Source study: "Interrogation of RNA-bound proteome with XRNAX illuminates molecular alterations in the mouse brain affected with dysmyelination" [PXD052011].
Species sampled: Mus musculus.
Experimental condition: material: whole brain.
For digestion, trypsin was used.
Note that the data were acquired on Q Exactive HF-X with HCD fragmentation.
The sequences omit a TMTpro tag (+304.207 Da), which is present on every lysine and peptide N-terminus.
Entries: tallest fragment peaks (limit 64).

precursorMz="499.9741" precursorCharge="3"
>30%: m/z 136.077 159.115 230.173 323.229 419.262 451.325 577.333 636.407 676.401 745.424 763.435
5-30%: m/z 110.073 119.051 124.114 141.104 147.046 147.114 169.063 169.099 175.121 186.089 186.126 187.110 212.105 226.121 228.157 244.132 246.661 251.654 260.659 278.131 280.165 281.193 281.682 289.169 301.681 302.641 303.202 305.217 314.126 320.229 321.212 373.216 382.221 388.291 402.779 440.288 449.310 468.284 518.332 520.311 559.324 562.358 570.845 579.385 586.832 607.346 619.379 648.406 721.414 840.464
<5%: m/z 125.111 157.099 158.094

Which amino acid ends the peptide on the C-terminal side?
K, lysine.

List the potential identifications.
NTGVSVGQK
Reliability: very strong, 99%

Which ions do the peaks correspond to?
157.099 int. GV | 158.094 int. GQ-CO | 159.115 int. VS-CO | 169.099 int. VS-H2O | 186.089 int. GQ | 187.110 int. VS | 226.121 int. GVS-H2O | 244.132 int. GVS | 281.682 y2-NH3²⁺ | 305.217 cleaved tag | 419.262 b1 | 451.325 y1 | 520.311 b2 | 559.324 b3-H2O | 562.358 y2-NH3 | 577.333 b3 | 579.385 y2 | 619.379 y3-NH3 | 636.407 y3 | 648.406 a4 | 676.401 b4 | 745.424 b5-H2O | 763.435 b5

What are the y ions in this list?
y1, y2 and y3.

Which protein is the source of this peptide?
Opioid binding protein/cell adhesion molecule-like (Opcml, G5E8G3), residues 231 to 239.

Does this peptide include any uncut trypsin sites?
Missed cleavages: none.